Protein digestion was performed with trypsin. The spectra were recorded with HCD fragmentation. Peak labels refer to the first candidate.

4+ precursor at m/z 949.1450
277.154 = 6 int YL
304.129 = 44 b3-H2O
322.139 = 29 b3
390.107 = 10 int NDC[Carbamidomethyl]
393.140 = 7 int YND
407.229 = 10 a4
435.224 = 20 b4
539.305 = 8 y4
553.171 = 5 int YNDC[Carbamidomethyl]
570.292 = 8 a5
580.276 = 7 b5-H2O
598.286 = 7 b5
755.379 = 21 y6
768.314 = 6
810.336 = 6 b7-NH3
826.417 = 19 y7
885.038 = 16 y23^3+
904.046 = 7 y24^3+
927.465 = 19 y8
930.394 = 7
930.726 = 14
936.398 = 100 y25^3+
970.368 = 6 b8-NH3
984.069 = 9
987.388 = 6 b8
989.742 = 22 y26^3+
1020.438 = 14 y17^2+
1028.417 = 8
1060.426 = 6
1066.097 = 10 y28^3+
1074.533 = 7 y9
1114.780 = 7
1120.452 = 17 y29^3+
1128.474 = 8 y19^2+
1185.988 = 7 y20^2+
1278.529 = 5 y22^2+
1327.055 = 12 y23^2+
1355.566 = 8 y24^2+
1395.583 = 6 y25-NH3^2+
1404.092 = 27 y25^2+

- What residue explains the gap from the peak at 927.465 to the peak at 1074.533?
  Subtraction gives 147.068, which matches the residue mass of phenylalanine (F) (147.068).

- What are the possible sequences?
  GTYLYNDC[Carbamidomethyl]PGPGQDTDC[Carbamidomethyl]REC[Carbamidomethyl]ESGSFTASENHLR [very high]

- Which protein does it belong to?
  Tumor necrosis factor receptor superfamily member 1A (TNFRSF1A, P19438), residues 65 to 97.